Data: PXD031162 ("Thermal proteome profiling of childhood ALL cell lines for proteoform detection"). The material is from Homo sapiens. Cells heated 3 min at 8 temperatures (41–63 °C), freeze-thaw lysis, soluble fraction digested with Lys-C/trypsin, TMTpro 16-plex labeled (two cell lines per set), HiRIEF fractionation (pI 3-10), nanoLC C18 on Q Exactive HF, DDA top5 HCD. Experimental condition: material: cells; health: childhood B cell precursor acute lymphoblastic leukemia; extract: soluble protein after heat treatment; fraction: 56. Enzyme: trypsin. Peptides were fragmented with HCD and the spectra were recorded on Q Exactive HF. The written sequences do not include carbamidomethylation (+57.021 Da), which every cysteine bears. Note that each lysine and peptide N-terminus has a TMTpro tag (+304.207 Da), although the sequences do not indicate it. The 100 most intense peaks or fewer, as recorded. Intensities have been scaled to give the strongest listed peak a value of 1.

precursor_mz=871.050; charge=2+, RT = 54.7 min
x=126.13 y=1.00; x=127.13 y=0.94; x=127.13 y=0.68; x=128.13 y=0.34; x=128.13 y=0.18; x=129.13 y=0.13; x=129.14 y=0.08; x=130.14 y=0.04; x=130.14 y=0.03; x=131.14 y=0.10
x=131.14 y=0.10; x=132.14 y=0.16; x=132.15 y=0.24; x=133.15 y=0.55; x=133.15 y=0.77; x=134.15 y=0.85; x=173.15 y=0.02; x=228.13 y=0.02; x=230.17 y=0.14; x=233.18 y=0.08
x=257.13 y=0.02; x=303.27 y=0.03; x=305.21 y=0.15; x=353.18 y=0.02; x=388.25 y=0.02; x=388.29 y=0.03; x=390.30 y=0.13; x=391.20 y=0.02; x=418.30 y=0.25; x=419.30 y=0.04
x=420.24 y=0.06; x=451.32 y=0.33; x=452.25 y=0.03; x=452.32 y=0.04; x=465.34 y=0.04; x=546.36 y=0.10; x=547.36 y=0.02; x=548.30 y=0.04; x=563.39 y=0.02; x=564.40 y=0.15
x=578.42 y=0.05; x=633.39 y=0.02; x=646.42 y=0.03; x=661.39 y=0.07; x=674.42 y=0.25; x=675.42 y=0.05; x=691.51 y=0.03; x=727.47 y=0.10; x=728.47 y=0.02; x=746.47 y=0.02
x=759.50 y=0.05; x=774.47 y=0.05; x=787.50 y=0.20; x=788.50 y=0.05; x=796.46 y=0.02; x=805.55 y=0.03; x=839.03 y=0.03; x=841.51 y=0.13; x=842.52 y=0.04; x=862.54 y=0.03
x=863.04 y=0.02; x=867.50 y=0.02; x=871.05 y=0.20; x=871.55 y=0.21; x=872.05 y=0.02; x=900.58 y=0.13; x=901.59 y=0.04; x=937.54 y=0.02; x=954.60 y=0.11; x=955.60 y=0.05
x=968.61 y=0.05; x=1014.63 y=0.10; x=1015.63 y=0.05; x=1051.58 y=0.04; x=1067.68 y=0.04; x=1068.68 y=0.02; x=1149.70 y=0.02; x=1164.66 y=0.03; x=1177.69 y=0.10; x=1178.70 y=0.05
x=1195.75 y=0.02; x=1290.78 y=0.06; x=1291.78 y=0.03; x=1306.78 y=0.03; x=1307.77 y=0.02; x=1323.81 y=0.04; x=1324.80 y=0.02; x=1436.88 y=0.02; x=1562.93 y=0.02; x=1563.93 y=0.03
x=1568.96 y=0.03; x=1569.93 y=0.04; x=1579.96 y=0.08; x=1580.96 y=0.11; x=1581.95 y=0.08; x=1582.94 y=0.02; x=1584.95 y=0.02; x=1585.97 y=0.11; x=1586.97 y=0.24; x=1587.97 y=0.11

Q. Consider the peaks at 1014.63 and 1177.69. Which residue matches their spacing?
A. The residue matching the gap of 163.06 is tyrosine (Y), residue mass 163.06.

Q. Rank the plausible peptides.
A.
1. IQQILNYIK, probability 99%

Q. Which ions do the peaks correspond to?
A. y1 at 451.32; y2 at 564.40; y3 at 727.47; y4 at 841.51; y5 at 954.60; y6 at 1067.68; y7 at 1195.75; y8 at 1323.81; b1 at 418.30; b2 at 546.36; b3 at 674.42; b4 at 787.50; b5 at 900.58; b6 at 1014.63; b7 at 1177.69; b8 at 1290.78; y8-NH3 at 1306.78; a1 at 390.30; a3 at 646.42; a4 at 759.50; a7 at 1149.70; precursor-NH3++ at 862.54; precursor++ at 871.05; internal-LN at 228.13; internal-QQ at 257.13; internal-LNY at 391.20; cleaved tag at 305.21; reporter at 126.13; reporter at 127.13; reporter at 127.13; reporter at 128.13; reporter at 128.13; reporter at 129.13; reporter at 129.14; reporter at 130.14; reporter at 130.14; reporter at 131.14; reporter at 131.14; reporter at 132.14; reporter at 132.15; reporter at 133.15; reporter at 133.15; reporter at 134.15; b1 M+1 at 419.30; y1 M+1 at 452.32; b2 M+1 at 547.36; b3 M+1 at 675.42; y3 M+1 at 728.47; b4 M+1 at 788.50; y4 M+1 at 842.52; precursor-NH3++ M+1 at 863.04; precursor++ M+1 at 871.55; precursor++ M+2 at 872.05; b5 M+1 at 901.59; y5 M+1 at 955.60; b6 M+1 at 1015.63; y6 M+1 at 1068.68; b7 M+1 at 1178.70; b8 M+1 at 1291.78; y8 M+1 at 1324.80